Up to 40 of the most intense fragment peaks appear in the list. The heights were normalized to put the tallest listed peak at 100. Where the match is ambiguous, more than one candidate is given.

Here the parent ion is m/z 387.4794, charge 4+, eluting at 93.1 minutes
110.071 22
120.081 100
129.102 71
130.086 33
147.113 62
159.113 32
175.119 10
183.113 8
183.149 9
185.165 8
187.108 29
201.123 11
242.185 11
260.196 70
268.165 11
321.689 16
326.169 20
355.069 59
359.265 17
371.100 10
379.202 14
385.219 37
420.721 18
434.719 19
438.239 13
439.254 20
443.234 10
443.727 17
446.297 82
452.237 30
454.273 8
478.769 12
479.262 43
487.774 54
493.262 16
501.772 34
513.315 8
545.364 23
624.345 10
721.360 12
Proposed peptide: RLDKFNEVVSVLK - 0.99
Modified residues: none; Error: +0.4 ppm; Backbone bonds with an ion: 8 of 12; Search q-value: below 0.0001; From protein: Unconventional myosin-VI (MYO6, Q9UM54); Precursor neutral mass: 1545.888 Da; Order not shown by the fragments: R1-D3, F5-E7
Annotated peaks: 120.081 (Imm-F) | 446.297 (y4) | 129.102 (y1-H2O) | 260.196 (y2) | 147.113 (y1) | 385.219 (b3) | 501.772 (b8++) | 130.086 (y1-NH3) | 159.113 (internal VS-CO) | 452.237 (b7++) | 187.108 (internal VS) | 545.364 (y5) | 359.265 (y3) | 443.727 (b7-NH3++) | 321.689 (b5-H2O++) | 493.262 (b8-NH3++) | 379.202 (b6-NH3++) | 242.185 (y2-H2O) | 443.234 (b7-H2O++) | 513.315 (b4)

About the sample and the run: The study covers Homo sapiens and Mus musculus. The protease used was trypsin. The spectra were recorded on Q Exactive.